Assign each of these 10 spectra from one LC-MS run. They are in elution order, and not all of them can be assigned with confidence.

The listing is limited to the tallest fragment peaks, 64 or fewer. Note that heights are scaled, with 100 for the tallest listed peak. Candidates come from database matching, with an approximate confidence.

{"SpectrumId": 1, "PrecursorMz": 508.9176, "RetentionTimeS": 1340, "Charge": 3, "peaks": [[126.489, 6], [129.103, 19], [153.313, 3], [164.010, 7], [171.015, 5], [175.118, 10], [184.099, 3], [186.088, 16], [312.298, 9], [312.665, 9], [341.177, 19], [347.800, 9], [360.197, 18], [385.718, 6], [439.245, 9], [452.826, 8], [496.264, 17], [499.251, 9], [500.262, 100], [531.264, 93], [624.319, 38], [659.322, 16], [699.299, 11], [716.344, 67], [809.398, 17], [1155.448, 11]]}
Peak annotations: y1 = 175.118, y3 = 360.197, y5 = 531.264, y6 = 659.322, y7 = 716.344, b5 = 439.245, b6 = 496.264, b7 = 624.319, b7²⁺ = 312.665, b8²⁺ = 341.177, b9 = 809.398, int(GQ) = 186.088
Likeliest peptide: RPGGAGQGQGQGNGQR, very strong, 99%
PTMs: none
Source protein: ATP-dependent RNA helicase RhlE (rhlE, Q88D48)
Neutral mass: 1523.731 Da

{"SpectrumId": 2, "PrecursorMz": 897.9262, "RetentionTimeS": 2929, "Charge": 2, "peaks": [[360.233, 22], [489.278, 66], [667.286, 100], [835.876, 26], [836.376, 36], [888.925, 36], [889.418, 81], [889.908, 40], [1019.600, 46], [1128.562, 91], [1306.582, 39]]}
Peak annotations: y3 = 360.233, y4 = 489.278, y11 = 1128.562, b5 = 667.286, b12 = 1306.582, p-H2O²⁺ = 888.925, p-NH3²⁺ = 889.418
Likeliest peptide: MYRTDGAPAEVDEKGR, weak, 60% or something else, weak, 40%
Neutral mass: 1793.838 Da

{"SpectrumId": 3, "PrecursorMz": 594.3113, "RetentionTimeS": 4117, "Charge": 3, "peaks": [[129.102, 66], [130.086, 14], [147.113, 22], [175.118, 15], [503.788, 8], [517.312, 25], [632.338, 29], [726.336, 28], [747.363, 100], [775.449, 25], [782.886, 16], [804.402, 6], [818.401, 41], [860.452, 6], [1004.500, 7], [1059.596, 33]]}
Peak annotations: y1 = 175.118, y4 = 517.312, y5 = 632.338, y6 = 747.363, y7 = 860.452, y9 = 1004.500
Likeliest peptide: YRKEVTGSLDDTQLR, strong, 90%
PTMs: none
Source protein: Transcriptional accessory protein (yhgF, Q88R88)
Neutral mass: 1779.912 Da

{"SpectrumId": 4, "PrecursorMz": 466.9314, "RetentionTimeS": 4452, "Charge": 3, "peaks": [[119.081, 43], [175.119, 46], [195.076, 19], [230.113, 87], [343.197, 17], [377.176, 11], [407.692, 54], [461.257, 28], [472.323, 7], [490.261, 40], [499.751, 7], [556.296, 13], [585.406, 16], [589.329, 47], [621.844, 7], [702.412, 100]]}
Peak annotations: y1 = 175.119, y4 = 472.323, y5 = 585.406, y11²⁺ = 621.844, b7²⁺ = 407.692, b9²⁺ = 499.751, b10²⁺ = 556.296, p-NH3³⁺ = 461.257
Likeliest peptide: RAEGREDIAILR, very strong, 99%
PTMs: none
Source protein: 2-oxoglutarate dehydrogenase E1 component (sucA, Q88FA9)
Neutral mass: 1397.772 Da
Apparently also in the isolation window: TQLVLSDR (2+, m/z 466.26): b2 = 230.113, b3 = 343.197, y3 = 377.176, y4 = 490.261, y5 = 589.329, y6 = 702.412

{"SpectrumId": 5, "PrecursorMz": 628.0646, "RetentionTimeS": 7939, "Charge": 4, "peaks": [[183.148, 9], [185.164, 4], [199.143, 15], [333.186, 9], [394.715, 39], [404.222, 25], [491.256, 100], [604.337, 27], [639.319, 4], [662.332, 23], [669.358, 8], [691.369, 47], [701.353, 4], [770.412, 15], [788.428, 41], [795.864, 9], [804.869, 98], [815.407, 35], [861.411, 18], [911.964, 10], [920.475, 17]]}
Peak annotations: y3 = 333.186, y4 = 404.222, y5 = 491.256, y6 = 604.337, y7 = 691.369, y8 = 788.428, y8²⁺ = 394.715, b8 = 920.475, b11²⁺ = 639.319, b14²⁺ = 804.869, b15²⁺ = 861.411, y8-H2O = 770.412, b14-H2O²⁺ = 795.864, a2 = 185.164
Likeliest peptide: VLDTHKEPELDESDLPSLSASAR, strong, 90%
PTMs: none
Source protein: Cell division protein ZipA (zipA, Q88F24)
Neutral mass: 2508.229 Da

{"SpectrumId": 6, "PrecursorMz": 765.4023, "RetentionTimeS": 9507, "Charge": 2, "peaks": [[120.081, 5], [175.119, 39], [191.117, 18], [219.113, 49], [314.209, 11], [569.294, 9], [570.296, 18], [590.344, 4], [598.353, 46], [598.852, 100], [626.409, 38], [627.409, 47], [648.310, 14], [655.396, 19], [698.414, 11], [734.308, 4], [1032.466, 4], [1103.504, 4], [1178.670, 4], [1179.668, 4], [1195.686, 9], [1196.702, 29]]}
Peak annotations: y1 = 175.119, y6 = 734.308, y9 = 1032.466, y10 = 1103.504, b3 = 314.209
Likeliest peptide: VTLLAANLSPDEMR, strong, 90%
PTMs: none
Source protein: Lipoprotein (PP_4686, Q88DY2)
Neutral mass: 1528.790 Da

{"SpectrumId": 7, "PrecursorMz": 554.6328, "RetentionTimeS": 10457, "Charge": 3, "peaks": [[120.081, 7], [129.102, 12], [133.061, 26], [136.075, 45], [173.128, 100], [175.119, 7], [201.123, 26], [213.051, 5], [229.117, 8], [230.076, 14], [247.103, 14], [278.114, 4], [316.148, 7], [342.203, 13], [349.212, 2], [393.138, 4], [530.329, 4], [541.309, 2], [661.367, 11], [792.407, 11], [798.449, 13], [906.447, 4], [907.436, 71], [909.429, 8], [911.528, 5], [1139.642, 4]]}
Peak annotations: y1 = 133.061, y2 = 247.103, b5 = 541.309, b8 = 798.449, b9 = 911.528, b11 = 1139.642, y2-NH3 = 230.076, y3-NH3 = 393.138, int(IID) = 342.203, Imm-Y = 136.075
Likeliest peptide: VKNQAVSAIIDLYNN, strong, 90%
PTMs: none
Source protein: Amidophosphoribosyltransferase (purF, Q88LD5)
Neutral mass: 1660.877 Da

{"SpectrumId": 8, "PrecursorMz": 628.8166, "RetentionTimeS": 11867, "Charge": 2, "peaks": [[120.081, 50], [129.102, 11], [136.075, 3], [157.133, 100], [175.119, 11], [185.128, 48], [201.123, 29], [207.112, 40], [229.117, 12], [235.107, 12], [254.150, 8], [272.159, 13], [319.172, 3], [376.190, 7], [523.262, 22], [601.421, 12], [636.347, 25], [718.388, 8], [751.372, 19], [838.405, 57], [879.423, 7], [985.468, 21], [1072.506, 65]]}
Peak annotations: y1 = 175.119, y3 = 376.190, y4 = 523.262, y5 = 636.347, y6 = 751.372, y7 = 838.405, y8 = 985.468, y9 = 1072.506, b2 = 185.128, b3 = 272.159, b3-H2O = 254.150, a2 = 157.133, int(LS) = 201.123, int(SF-CO) = 207.112, int(DL) = 229.117, int(SF) = 235.107, Imm-F = 120.081
Likeliest peptide: ALSFSDLFNSR, very strong, 99%
PTMs: none
Source protein: Methionyl-tRNA formyltransferase (fmt, Q88RR2)
Neutral mass: 1255.619 Da

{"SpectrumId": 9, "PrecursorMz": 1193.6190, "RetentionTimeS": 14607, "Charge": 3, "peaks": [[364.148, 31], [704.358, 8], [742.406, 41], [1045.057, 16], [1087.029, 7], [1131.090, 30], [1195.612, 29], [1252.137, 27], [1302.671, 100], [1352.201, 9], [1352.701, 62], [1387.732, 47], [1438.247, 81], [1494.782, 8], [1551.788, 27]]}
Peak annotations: y6 = 742.406, y19²⁺ = 1045.057, y21²⁺ = 1131.090, y22²⁺ = 1195.612, y23²⁺ = 1252.137, y24²⁺ = 1302.671, y25²⁺ = 1352.201, y26²⁺ = 1387.732, y27²⁺ = 1438.247, y28²⁺ = 1494.782, y29²⁺ = 1551.788, b3 = 364.148, b6 = 704.358
Likeliest peptide: YAELNLTAVTLEGDAVLHTGFGNHVTLPIEVER, strong, 90%
PTMs: none
Source protein: Glycosyltransferase family 2 protein (PP_4939, Q88D88)
Neutral mass: 3577.835 Da

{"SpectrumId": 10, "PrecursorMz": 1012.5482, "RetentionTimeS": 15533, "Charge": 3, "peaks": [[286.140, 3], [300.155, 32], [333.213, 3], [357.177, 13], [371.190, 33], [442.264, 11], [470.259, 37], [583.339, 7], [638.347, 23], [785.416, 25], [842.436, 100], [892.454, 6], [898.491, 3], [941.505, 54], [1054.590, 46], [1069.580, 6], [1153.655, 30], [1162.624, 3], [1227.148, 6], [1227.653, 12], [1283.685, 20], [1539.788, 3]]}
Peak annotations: y3 = 333.213, y6 = 638.347, y7 = 785.416, y8 = 842.436, y9 = 941.505, y10 = 1054.590, y11 = 1153.655, y15 = 1539.788, y21²⁺ = 1069.580, y23²⁺ = 1162.624, y24²⁺ = 1227.148, y25²⁺ = 1283.685, b3 = 300.155, b4 = 371.190, b5 = 470.259, b6 = 583.339, b9 = 898.491, b18²⁺ = 892.454, a5 = 442.264, int(DAV) = 286.140, y24²⁺+i = 1227.653
Likeliest peptide: ALDAVIESVTGALKQGDDVVLVGFGTFSVK, very strong, 99%
PTMs: none
Source protein: DNA-binding protein HU-beta (hupB, Q88KI7)
Neutral mass: 3034.623 Da

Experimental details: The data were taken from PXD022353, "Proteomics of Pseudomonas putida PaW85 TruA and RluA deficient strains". Sampled organism(s): Pseudomonas putida KT2440. Sample details: strain: PaW85 (KT2440 isogenic); material: whole cells; genotype: wild type; medium: M9 glucose + casamino acids; time: mid-log phase. The digest was prepared with trypsin. Measured on LTQ Orbitrap XL.